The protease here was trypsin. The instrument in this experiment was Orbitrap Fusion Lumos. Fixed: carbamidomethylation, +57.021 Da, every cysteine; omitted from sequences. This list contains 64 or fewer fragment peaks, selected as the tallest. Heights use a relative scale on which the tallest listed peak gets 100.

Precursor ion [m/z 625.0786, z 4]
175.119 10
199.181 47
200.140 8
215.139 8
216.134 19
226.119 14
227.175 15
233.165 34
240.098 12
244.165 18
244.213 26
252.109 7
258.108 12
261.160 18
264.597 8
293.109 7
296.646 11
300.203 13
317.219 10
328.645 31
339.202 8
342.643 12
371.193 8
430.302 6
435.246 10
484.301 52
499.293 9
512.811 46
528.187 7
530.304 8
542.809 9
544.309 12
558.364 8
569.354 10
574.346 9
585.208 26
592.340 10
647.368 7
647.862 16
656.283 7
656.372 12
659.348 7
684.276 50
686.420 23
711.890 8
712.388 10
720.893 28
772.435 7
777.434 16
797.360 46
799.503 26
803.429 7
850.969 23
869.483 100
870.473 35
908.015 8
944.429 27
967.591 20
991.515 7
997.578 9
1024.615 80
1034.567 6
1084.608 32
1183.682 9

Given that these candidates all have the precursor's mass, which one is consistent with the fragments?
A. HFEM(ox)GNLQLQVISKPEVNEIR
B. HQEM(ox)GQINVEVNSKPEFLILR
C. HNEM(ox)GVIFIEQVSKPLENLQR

The answer is HNEM(ox)GVIFIEQVSKPLENLQR, option C. Number of matched b and y ions: 1 for A, 2 for B and 25 for C.

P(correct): 99%
Marked peaks:
- 175.12: y1
- 216.13: int. SK
- 233.17: int. IF-28
- 240.10: int. EQ-18
- 252.11: b2
- 258.11: int. EQ
- 261.16: int. IF
- 264.60: b4^2
- 293.11: b5^2
- 342.64: b6^2
- 371.19: int. IEQ
- 435.25: y7^2
- 499.29: y8^2
- 528.19: b4
- 530.30: y4
- 542.81: y9^2
- 585.21: b5
- 592.34: y10^2
- 647.37: y11-18^2
- 647.86: y11-17^2
- 656.28: a6
- 656.37: y11^2
- 659.35: y5
- 684.28: b6
- 711.89: y12-18^2
- 712.39: y12-18^2 iso1
- 720.89: y12^2
- 772.44: y6
- 777.43: y13^2
- 797.36: b7
- 850.97: y14^2
- 869.48: y7
- 944.43: b8
- 997.58: y8
- 1084.61: y9
- 1183.68: y10
Probable second peptide in the scan: LLGPALQQLGLK/2 at m/z 625.90, with b2 227.18, y3 317.22, y4 430.30, y5 558.36, y6 686.42, y7 799.50, y9 967.59, y10 1024.62